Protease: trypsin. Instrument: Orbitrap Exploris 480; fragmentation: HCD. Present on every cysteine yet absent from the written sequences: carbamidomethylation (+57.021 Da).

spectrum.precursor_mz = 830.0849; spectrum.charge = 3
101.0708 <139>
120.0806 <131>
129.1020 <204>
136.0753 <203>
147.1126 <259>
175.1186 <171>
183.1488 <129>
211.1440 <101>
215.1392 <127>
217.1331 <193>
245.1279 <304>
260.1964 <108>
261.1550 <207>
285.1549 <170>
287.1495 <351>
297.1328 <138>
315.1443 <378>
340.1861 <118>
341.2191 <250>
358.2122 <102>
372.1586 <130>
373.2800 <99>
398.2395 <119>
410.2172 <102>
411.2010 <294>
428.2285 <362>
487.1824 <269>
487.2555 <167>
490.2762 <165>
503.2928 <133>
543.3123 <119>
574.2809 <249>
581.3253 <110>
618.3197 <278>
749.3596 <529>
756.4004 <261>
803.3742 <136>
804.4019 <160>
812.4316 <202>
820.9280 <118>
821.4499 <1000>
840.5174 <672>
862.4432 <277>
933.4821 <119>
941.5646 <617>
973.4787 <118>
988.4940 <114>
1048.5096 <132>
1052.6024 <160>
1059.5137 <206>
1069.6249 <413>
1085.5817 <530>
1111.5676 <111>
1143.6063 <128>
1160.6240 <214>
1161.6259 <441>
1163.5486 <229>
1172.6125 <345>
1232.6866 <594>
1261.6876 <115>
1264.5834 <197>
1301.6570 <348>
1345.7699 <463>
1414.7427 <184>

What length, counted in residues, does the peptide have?
Its length is 23 residues.

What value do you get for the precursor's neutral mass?
2487.233 Da, obtained as 3 × (m/z − 1.00728).

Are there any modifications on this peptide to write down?
Negative.

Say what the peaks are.
175.12 y1 +R
503.29 y4 +TVQ
618.32 y5 +D
749.36 y6 +M
862.44 y7 +L
933.48 y8 +A
1048.51 y9 +D
1264.58 y11 +TD
215.14 b2 +LT
543.31 b5 +LTN
1111.57 b11
101.07 imm. Q

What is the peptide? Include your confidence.
LTLTNPGNTAQLTDDALMDTVQR, firm, 99%
Likely interfering peptide: QWLYQTPEQILIK/2 at m/z 830.46, with y1 147.11, y2 260.20, b2 315.14, y3 373.28, b3 428.23, y7 840.52, y8 941.56, y9 1069.62, y10 1232.69, y11 1345.77